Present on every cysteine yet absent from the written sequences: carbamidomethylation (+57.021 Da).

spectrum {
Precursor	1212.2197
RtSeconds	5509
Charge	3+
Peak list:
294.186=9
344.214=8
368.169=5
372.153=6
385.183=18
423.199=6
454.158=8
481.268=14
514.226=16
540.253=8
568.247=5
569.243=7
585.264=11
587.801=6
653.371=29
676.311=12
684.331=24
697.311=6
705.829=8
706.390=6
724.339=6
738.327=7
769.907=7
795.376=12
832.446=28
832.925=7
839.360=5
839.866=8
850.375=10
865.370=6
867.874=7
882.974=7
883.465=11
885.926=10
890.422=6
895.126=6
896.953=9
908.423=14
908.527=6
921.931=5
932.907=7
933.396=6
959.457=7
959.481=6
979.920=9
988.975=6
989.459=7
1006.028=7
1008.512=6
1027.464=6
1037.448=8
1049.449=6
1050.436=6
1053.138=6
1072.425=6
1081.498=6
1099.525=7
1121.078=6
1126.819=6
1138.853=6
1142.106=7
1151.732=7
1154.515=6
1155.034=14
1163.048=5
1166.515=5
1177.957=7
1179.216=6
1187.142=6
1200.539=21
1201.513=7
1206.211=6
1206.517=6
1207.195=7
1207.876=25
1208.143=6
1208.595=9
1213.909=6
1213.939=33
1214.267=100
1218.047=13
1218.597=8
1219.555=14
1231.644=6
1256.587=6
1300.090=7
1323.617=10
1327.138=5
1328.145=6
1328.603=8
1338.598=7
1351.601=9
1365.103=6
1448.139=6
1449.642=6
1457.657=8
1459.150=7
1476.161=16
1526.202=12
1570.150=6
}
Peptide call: AAQNEAVGFATNHIIMTMGSDFQYENANEWFK
Reliability: highly likely
Mass error: +2.2 ppm | Residues the ladder does not order: A1-N4, G8-A10, T11-I15, M16-T17, S20-D21, Y24-E25, N26-W30, F31-K32
Fragment ions:
m/z 294.19: y(2)
m/z 372.15: internal QNE
m/z 385.18: b(4)
m/z 514.23: b(5)
m/z 568.25: b(6)-NH3
m/z 585.26: b(6)
m/z 684.33: b(7)
m/z 724.34: b(8)-NH3
m/z 738.33: y(11)^2
m/z 839.36: y(13)^2
m/z 839.87: y(13)^2 M+1
m/z 867.87: y(14)^2
m/z 890.42: y(7)-H2O
m/z 908.42: y(7)
m/z 933.40: y(15)^2
m/z 959.46: b(10)
m/z 1049.45: y(17)^2
m/z 1200.54: y(9)
m/z 1206.21: precursor-H2O^3
m/z 1218.05: b(23)^2
m/z 1328.60: y(10)
m/z 1338.60: y(22)^2
m/z 1365.10: y(23)-H2O^2
m/z 1448.14: b(27)-NH3^2
m/z 1457.66: y(11)-H2O
m/z 1476.16: y(25)^2

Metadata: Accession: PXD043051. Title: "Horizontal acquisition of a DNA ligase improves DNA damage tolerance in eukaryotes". Taxonomy: Adineta vaga. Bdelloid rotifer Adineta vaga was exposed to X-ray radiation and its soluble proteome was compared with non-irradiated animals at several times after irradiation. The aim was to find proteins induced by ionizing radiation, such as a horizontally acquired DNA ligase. Cleaved with trypsin. Measured on timsTOF Pro.